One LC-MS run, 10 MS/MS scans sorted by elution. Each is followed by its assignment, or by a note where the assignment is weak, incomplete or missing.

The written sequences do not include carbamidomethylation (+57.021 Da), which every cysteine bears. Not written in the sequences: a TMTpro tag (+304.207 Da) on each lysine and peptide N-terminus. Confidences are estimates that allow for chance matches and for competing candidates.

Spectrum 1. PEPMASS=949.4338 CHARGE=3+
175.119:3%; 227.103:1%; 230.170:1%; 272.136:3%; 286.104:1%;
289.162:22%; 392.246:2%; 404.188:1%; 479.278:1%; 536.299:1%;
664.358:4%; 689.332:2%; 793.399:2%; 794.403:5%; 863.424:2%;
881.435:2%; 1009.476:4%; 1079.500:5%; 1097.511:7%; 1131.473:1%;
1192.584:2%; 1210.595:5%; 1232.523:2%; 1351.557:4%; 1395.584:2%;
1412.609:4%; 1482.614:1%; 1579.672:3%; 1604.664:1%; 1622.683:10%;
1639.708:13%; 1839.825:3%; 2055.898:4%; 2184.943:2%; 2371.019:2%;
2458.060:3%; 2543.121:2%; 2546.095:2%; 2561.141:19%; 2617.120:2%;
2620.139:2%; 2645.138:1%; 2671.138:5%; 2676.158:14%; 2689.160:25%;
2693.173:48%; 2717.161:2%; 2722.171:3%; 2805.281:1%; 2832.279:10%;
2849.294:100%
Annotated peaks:
y1: 175.119
y2: 289.162
y3: 404.188
y5: 689.332
b1: 392.246
b2: 479.278
b3: 536.299
b4: 664.358
b5: 793.399
b7: 1009.476
y2-NH3: 272.136
Possible sequences:
- SSGQESESIPEYTAEEEREDNR | very likely

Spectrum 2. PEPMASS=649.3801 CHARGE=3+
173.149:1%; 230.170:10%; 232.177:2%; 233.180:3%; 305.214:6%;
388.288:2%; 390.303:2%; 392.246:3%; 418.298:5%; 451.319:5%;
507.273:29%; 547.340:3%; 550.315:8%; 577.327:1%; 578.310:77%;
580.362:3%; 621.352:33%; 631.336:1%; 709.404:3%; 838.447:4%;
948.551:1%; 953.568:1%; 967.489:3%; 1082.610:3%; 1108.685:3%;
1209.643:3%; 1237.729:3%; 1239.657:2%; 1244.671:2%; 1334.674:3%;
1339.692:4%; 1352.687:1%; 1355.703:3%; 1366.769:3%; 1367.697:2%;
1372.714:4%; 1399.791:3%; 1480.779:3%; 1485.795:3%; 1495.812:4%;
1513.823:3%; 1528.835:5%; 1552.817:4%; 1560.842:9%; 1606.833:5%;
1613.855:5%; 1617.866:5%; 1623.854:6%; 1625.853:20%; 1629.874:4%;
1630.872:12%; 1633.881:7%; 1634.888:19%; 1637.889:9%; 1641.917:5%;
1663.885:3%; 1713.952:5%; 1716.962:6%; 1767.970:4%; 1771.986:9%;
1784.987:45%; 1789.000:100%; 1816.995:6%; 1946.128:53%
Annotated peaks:
y1: 451.319
y2: 580.362
y3: 709.404
y4: 838.447
y5: 967.489
y6: 1399.791
y7: 1528.835
b1: 418.298
b2: 547.340
b4: 1108.685
b5: 1237.729
b6: 1366.769
b7: 1495.812
a1: 390.303
precursor: 1946.128
cleaved tag: 305.214
Possible sequences:
- IEKEEEEK | very likely

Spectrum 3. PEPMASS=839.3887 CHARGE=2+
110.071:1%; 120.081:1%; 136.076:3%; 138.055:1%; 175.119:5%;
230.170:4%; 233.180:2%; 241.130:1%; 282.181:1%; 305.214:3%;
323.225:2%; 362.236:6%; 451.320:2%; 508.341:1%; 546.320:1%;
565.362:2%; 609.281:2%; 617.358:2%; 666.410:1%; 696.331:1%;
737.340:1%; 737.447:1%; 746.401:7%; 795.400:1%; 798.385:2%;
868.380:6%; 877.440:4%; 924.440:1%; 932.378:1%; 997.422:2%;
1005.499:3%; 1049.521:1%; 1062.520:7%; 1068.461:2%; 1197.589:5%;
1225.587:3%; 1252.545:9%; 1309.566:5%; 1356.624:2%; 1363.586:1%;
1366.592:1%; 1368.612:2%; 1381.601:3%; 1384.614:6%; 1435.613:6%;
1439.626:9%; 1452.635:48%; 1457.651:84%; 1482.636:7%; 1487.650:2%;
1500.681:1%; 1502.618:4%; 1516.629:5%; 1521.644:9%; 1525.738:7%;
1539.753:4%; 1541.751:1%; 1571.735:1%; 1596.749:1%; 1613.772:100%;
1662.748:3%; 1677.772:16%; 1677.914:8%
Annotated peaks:
y1: 175.119
y7: 932.378
b1: 362.236
b3: 546.320
b4: 617.358
b5: 746.401
b6: 877.440
b7: 1005.499
b8: 1062.520
b9: 1225.587
b10: 1356.624
y5-CH4SO: 609.281
y6-CH4SO: 737.340
y7-CH4SO: 868.380
y8-CH4SO: 997.422
y9-CH4SO: 1068.461
y11-CH4SO: 1252.545
a9: 1197.589
precursor: 1677.772
imm Y: 136.076
cleaved tag: 305.214
Possible sequences:
- GPSAEMQGYMM(+15.99)R | likely
- GPSAEMQGYM(+15.99)MR | long shot
The peaks do not settle the modification site.

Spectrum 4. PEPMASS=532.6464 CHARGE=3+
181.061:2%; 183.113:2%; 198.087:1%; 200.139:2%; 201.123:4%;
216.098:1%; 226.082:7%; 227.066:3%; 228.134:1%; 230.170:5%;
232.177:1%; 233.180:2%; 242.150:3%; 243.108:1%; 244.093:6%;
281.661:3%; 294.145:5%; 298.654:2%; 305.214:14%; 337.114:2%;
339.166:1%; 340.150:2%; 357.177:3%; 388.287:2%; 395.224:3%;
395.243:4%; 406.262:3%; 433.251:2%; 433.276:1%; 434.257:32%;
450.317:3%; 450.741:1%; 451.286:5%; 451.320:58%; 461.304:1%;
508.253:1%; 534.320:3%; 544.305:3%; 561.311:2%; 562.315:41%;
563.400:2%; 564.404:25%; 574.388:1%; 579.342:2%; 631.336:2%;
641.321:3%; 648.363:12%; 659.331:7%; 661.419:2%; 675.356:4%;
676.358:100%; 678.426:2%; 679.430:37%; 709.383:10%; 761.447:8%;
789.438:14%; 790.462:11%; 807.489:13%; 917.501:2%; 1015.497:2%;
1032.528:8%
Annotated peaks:
y1: 451.320
y2: 564.404
y3: 679.430
y4: 807.489
b1: 434.257
b2: 562.315
b3: 676.358
b4: 789.438
b5: 917.501
b6: 1032.528
y3-H2O: 661.419
y4-NH3: 790.462
y4-H2O^2: 395.243
b2-H2O: 544.305
b3-NH3: 659.331
b6-NH3: 1015.497
a1: 406.262
a2: 534.320
a3: 648.363
a4: 761.447
internal-NL-CO: 200.139
internal-QD-CO: 216.098
internal-NL: 228.134
internal-LQ: 242.150
internal-QN: 243.108
internal-QD: 244.093
internal-LQD: 357.177
cleaved tag: 305.214
Possible sequences:
- EQNLQDIK | near certain

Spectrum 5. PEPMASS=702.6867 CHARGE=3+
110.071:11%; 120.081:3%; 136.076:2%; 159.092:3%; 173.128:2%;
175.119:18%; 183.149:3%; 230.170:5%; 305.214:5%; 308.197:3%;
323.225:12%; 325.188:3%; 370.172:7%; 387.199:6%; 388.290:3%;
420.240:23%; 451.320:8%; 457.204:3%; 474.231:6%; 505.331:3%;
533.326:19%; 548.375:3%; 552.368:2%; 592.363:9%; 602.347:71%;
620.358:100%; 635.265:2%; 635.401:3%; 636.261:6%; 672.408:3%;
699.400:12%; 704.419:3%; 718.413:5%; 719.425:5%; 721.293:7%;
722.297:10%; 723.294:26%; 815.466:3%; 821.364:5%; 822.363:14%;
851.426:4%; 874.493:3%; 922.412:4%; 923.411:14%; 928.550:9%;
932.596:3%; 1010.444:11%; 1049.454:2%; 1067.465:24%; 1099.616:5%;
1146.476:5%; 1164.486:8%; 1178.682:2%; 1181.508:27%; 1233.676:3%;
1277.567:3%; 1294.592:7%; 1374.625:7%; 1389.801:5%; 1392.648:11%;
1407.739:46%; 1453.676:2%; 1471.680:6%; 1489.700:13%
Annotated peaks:
y1: 175.119
y3: 387.199
y4: 474.231
y6: 721.293
b1: 420.240
b2: 533.326
b3: 620.358
y3-NH3: 370.172
y4-NH3: 457.204
b3-H2O: 602.347
b4-H2O: 699.400
a2: 505.331
a3: 592.363
internal-PPL: 308.197
internal-PLN: 325.188
cleaved tag: 305.214
Possible sequences:
- DLSPPLNGSTVSCSPDR | very likely

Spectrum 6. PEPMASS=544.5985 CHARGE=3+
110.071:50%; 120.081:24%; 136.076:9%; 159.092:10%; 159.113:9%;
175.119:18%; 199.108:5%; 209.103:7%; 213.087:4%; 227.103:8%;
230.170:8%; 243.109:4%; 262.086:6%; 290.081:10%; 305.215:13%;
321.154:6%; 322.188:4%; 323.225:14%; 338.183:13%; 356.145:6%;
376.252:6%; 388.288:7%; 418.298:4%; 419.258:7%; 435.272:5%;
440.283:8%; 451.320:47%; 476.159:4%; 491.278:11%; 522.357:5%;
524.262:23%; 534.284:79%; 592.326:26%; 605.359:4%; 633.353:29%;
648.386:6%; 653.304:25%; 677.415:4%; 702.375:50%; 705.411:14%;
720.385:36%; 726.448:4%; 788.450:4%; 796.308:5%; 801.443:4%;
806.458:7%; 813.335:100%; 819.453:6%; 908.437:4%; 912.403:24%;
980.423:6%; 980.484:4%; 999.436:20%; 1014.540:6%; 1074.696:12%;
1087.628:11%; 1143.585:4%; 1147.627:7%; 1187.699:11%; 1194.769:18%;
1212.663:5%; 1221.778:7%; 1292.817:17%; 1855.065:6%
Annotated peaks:
y1: 175.119
y2: 338.183
y3: 524.262
y4: 653.304
y5: 813.335
y6: 912.403
y7: 999.436
b2: 419.258
b3: 534.284
b4: 633.353
b5: 720.385
b6: 819.453
y2-NH3: 321.154
y5-NH3: 796.308
b5-H2O: 702.375
b6-H2O: 801.443
a4: 605.359
internal-CE-CO: 262.086
internal-CE: 290.081
internal-CEW: 476.159
imm Y: 136.076
imm W: 159.092
cleaved tag: 305.215
Possible sequences:
- GGDVSVCEWYR | near certain

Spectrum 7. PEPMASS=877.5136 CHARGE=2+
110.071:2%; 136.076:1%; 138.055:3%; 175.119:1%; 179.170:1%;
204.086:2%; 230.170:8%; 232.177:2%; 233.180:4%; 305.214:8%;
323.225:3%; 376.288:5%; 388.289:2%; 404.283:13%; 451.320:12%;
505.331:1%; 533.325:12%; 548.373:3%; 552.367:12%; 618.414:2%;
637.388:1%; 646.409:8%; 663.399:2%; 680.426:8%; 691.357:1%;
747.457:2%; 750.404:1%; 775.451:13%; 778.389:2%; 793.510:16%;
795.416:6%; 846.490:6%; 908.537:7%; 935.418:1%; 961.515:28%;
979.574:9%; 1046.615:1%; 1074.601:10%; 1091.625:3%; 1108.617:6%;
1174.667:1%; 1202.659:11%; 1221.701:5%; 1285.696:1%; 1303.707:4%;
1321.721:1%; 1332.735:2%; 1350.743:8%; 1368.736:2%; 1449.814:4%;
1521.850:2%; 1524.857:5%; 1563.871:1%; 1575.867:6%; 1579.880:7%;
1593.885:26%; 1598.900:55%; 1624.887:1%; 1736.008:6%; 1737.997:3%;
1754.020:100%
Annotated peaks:
y1: 451.320
y2: 552.367
y3: 680.426
y4: 793.510
y5: 908.537
y6: 979.574
y7: 1108.617
y8: 1221.701
y9: 1350.743
b1: 404.283
b2: 533.325
b3: 646.409
b4: 775.451
b5: 846.490
b6: 961.515
b7: 1074.601
b8: 1202.659
b9: 1303.707
y3-NH3: 663.399
y9-H2O: 1332.735
b9-H2O: 1285.696
a1: 376.288
a2: 505.331
a3: 618.414
a4: 747.457
a8: 1174.667
precursor: 1754.020
cleaved tag: 305.214
Possible sequences:
- VELEADLQTK | near certain

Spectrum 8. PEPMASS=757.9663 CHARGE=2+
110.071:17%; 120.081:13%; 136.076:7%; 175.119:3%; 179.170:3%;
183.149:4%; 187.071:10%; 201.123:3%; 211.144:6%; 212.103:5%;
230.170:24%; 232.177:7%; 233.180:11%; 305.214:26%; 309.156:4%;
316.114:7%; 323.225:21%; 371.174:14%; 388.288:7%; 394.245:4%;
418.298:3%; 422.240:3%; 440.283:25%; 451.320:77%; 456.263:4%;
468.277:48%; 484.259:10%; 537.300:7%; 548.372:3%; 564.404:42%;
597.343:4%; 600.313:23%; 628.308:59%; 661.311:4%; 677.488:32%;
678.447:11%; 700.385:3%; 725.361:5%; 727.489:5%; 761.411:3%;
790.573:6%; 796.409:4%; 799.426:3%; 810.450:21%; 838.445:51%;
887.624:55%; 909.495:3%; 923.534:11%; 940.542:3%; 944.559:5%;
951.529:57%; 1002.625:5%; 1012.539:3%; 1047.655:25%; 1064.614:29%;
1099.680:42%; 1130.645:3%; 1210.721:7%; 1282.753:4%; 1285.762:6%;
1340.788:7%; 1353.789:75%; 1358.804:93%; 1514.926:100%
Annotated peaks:
y1: 451.320
y2: 564.404
y3: 677.488
y4: 790.573
y5: 887.624
y6: 1047.655
b1: 468.277
b2: 628.308
b3: 725.361
b4: 838.445
b5: 951.529
b6: 1064.614
a1: 440.283
a2: 600.313
a4: 810.450
a5: 923.534
precursor: 1514.926
internal-PL-CO: 183.149
internal-PL: 211.144
internal-CPL: 371.174
internal-CPLL: 484.259
imm Y: 136.076
cleaved tag: 305.214
Possible sequences:
- YCPLLIK | very likely
- YCPLLLK | long shot
These differ only by I and L, which have the same mass.

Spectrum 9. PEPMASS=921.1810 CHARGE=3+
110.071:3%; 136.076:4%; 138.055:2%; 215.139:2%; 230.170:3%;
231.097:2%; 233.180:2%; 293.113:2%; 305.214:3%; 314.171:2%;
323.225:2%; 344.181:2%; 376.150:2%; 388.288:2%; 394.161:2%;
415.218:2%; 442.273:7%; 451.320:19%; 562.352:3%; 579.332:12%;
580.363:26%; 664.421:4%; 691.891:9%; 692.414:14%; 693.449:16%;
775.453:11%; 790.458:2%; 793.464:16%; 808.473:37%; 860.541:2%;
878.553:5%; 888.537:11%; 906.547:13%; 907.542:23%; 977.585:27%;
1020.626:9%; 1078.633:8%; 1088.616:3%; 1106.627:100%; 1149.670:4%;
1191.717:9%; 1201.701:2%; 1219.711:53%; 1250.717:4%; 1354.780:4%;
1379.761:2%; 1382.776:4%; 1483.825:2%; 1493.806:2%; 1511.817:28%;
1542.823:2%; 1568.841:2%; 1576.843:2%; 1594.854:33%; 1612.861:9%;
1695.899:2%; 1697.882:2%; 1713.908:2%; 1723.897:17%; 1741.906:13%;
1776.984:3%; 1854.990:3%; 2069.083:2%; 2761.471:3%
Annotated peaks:
y1: 451.320
y2: 580.363
y3: 693.449
y4: 808.473
y5: 907.542
y6: 1020.626
y7: 1149.670
y8: 1250.717
y9: 1379.761
y10: 1542.823
b1: 442.273
b2: 579.332
b3: 692.414
b4: 793.464
b5: 906.547
b6: 977.585
b7: 1106.627
b8: 1219.711
b9: 1382.776
b9^2: 691.891
b10: 1511.817
b11: 1612.861
b12: 1741.906
b13: 1854.990
b15: 2069.083
y2-H2O: 562.352
y4-H2O: 790.458
b4-H2O: 775.453
b5-H2O: 888.537
b7-H2O: 1088.616
b8-H2O: 1201.701
b10-H2O: 1493.806
b11-H2O: 1594.854
b12-H2O: 1723.897
a3: 664.421
a5: 878.553
a7: 1078.633
a8: 1191.717
a9: 1354.780
a10: 1483.825
a12: 1713.908
internal-IT: 215.139
internal-ET: 231.097
internal-YE: 293.113
internal-IAE: 314.171
internal-TEL: 344.181
internal-YET-H2O: 376.150
internal-YET: 394.161
internal-TIAE: 415.218
imm H: 110.071
imm Y: 136.076
cleaved tag: 305.214
Possible sequences:
- HHITIAEIYETELVDIEK | near certain

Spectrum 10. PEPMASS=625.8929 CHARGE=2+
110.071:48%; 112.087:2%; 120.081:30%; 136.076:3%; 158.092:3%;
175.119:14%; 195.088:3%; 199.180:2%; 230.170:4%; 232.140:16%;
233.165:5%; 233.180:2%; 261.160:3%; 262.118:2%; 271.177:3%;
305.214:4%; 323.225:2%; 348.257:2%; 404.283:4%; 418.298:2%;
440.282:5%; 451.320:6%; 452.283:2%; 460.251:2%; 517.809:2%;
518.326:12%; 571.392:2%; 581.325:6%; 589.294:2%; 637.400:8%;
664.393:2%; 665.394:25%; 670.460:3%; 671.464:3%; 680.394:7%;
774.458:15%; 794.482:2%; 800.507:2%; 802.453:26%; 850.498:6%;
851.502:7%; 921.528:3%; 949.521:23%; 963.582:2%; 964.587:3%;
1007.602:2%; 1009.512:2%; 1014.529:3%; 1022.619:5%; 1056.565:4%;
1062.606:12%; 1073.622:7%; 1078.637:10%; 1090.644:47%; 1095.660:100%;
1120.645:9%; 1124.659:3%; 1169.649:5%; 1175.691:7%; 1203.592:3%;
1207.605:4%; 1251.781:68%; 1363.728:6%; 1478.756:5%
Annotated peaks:
y1: 175.119
y5: 571.392
y6: 670.460
b1: 452.283
b2: 581.325
b3: 680.394
b5: 850.498
b6: 963.582
y1-NH3: 158.092
y2-NH3: 271.177
imm R-NH3: 112.087
imm F: 120.081
cleaved tag: 305.214
Possible sequences:
- FEVLGLLR | very likely

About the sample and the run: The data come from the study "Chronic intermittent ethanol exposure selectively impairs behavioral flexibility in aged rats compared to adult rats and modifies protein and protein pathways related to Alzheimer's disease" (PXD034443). Organism of origin: Rattus norvegicus. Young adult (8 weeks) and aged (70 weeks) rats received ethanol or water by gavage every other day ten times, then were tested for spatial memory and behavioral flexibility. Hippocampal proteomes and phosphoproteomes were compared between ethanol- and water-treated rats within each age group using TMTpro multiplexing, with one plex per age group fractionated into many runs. Recorded for this sample: material: hippocampus; time: young adult (8 weeks old at start); tmt mix: ethanol gavage and water gavage rats; fraction: 20. The protease here was trypsin. The mass spectrometer used for acquisition was Q Exactive HF.